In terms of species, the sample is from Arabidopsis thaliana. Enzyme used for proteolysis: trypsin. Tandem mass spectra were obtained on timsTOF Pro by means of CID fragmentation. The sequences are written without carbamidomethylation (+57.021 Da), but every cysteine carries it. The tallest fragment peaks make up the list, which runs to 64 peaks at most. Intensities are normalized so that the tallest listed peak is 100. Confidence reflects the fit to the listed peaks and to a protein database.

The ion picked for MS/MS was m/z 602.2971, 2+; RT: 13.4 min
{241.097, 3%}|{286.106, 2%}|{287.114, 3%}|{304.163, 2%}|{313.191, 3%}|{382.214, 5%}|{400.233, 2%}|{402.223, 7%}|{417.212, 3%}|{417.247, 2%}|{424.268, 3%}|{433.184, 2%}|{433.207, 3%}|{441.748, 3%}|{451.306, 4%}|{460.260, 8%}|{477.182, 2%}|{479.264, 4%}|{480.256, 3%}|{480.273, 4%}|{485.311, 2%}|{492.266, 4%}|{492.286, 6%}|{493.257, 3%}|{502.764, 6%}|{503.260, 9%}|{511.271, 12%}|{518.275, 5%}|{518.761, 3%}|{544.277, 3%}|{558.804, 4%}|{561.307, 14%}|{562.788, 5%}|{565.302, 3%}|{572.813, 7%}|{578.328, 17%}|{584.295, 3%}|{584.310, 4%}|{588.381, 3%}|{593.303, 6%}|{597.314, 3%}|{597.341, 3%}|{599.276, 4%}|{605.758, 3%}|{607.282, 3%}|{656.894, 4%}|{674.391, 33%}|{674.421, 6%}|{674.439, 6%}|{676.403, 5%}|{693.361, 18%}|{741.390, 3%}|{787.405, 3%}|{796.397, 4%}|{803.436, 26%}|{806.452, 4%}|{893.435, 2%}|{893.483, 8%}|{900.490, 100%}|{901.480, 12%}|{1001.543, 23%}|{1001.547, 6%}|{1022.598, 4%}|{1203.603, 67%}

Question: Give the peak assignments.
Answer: {"304.163": "y(2) +ER", "433.207": "y(3) +E", "561.307": "y(4) +K", "674.391": "y(5) +L", "803.436": "y(6) +E", "402.223": "y(6)^2", "900.490": "y(7) +P", "1001.543": "y(8) +T", "544.277": "y(4)-17", "441.748": "y(7)-18^2", "492.266": "y(8)-18^2", "286.106": "b(3)-18", "593.303": "parent-18^2", "1203.603": "parent"}

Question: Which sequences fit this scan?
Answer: DSTPELKEER [0.99]

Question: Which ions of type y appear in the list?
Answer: y2, y3, y4, y5, y6, y7 and y8.

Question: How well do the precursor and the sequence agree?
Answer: Against the calculated m/z of 602.2962, the error is +1.5 ppm.

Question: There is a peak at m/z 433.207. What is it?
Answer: The peak at m/z 433.207 is the ion y(3), which here means the last 3 residues (EER), charge 1+.

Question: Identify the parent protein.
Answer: Cell cycle control crn (Crooked neck) protein-like (Q8GTX9), residues 613 to 622 (shared; other genes: 9).